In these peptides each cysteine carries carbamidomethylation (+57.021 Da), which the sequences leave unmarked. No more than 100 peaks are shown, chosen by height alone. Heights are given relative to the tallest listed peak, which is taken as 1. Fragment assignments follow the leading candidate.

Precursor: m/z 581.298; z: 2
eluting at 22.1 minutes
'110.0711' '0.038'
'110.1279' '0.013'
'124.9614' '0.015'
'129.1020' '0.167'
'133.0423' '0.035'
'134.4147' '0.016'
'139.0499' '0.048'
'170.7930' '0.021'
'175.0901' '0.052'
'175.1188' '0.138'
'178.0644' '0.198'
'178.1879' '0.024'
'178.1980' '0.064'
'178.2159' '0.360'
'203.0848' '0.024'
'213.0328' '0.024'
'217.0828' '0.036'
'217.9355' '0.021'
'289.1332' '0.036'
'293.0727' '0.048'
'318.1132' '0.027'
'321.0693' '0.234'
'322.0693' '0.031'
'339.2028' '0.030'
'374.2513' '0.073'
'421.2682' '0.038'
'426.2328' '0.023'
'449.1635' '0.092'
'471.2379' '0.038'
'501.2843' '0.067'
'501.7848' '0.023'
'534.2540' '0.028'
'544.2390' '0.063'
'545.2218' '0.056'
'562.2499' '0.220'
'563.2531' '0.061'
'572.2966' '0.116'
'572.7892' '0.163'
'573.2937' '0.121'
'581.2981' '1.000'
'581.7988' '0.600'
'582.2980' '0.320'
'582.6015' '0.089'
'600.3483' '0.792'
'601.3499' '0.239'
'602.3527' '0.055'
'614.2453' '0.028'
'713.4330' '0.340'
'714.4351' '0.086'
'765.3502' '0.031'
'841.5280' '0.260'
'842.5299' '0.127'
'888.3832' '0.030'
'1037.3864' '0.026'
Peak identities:
581.2981  prec^2
600.3483  y5
581.7988  prec^2 iso1
713.4330  y6
582.2980  prec^2 iso2
841.5280  y7
601.3499  y5 iso1
321.0693  b2
562.2499  b4
572.7892  prec-NH3^2
175.1188  y1
842.5299  y7 iso1
573.2937  prec-NH3^2 iso1
572.2966  prec-H2O^2
449.1635  b3
714.4351  y6 iso1
374.2513  y3
501.2843  y8^2
544.2390  b4-H2O
563.2531  b4 iso1
545.2218  b4-NH3
602.3527  y5 iso2
293.0727  a2
421.2682  y7^2
289.1332  internal CK
133.0423  a1
322.0693  b2 iso1
534.2540  a4
501.7848  y8^2 iso1
426.2328  internal PEAK
Best match: CCKLPEAKR
Posterior probability: 0.99
PTMs: only the fixed ones; Monoisotopic mass: 1160.5794 Da; Share of listed intensity explained: 79%; Bonds covered: 6 of 8; Stretches of unproven order: P5-E6, A7-K8

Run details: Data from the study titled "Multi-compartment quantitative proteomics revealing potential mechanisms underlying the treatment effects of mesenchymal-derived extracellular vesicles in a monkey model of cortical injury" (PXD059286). The biological material was derived from Macaca mulatta. High Select depletion of abundant plasma proteins, detergent-cocktail extraction, precipitation and on-pellet trypsin digestion (SEPOD); nano-LC on 65 cm CSH C18 column, 180 min gradient, Orbitrap Fusion Lumos DDA, 240k MS1, HCD MS2 in Orbitrap. Sample details: material: depleted plasma; health: cortical injury of primary motor cortex; time: 14 days after injury (before second infusion). The protease here was trypsin. Fragmentation was carried out by HCD, with Orbitrap Fusion Lumos as the instrument.